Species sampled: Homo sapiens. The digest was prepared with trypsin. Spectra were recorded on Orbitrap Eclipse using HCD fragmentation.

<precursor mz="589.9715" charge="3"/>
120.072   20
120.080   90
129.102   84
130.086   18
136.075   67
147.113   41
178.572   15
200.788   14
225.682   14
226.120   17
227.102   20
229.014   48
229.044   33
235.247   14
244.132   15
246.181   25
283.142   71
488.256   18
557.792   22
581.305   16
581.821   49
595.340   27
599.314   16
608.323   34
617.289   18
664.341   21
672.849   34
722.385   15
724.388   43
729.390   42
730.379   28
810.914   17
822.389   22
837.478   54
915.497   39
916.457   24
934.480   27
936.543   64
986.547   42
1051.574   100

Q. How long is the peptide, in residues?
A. Its length is 15 residues.

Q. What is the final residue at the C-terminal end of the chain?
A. Arginine, i.e. R.

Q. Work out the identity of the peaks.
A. 120.080 = imm F; 283.142 = a(2); 136.075 = imm Y; 729.390 = y(13)(2+); 986.547 = y(9); 915.497 = y(8); 672.849 = y(12)(2+); 608.323 = y(11)(2+); 730.379 = y(6); 557.792 = y(10)(2+); 664.341 = y(12)-17(2+); 617.289 = y(5); 488.256 = y(4); 810.914 = y(14)(2+); 599.314 = y(11)-18(2+)

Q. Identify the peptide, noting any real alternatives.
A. FYLETQAGKLEAQNR [secure, 99%]

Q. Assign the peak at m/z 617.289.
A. The m/z 617.289 peak is y(5), meaning the last 5 residues (EAQNR), charge 1+.